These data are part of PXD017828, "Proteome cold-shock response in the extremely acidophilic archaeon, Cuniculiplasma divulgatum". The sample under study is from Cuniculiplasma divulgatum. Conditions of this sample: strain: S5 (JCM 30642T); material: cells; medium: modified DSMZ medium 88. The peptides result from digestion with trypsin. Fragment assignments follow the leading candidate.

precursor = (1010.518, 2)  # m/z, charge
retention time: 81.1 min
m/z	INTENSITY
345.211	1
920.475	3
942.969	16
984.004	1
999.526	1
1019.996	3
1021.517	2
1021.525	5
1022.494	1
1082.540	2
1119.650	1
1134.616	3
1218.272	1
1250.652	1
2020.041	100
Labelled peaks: 920.48: y8, 1021.52: y9 +T, 1134.62: y10 +I, 999.53: b8, 1082.54: b9-H2O, 2020.04: prec
Peptide call: LGEFYYIITPSDVFLDK [0.60]